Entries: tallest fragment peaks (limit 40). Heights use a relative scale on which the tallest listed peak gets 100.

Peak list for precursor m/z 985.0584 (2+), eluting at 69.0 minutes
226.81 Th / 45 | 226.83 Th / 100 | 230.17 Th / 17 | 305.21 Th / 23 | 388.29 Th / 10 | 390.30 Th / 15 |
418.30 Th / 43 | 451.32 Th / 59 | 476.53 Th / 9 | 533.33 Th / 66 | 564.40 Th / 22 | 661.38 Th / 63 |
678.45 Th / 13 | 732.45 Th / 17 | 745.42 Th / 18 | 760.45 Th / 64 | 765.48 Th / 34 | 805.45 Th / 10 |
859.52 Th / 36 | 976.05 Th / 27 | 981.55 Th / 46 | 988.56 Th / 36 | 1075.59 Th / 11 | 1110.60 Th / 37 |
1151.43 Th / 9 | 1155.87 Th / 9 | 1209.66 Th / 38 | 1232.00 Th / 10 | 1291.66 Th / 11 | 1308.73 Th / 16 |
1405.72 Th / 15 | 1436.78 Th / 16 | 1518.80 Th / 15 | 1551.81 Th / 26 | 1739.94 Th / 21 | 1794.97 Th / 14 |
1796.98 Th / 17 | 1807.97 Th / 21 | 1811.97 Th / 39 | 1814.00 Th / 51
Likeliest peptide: (tmtpro)-IDQVVESESNLK(tmtpro)
How sure: 99%
Modified residues: a TMTpro tag on the N-terminus and a TMTpro tag on K12 | Intensity explained: 65% | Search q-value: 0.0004 | Measured neutral mass: 1968.102 Da | Order taken from the database: none
Peak identities:
  451.32 y1 +K(tmtpro)
  564.40 y2 +L
  678.45 y3 +N
  765.48 y4 +S
  981.55 y6 +SE
  1110.60 y7 +E
  1209.66 y8 +V
  1308.73 y9 +V
  1436.78 y10 +Q
  1551.81 y11 +D
  418.30 b1 +(tmtpro)-I
  533.33 b2 +D
  661.38 b3 +Q
  760.45 b4 +V
  859.52 b5 +V
  988.56 b6 +E
  1075.59 b7 +S
  1291.66 b9 +ES
  1405.72 b10 +N
  1518.80 b11 +L
  390.30 a1
  732.45 a4
  976.05 p-18^2
  305.21 tag ion

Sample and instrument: Proteolysis was carried out with trypsin. Recorded on Orbitrap Fusion Lumos.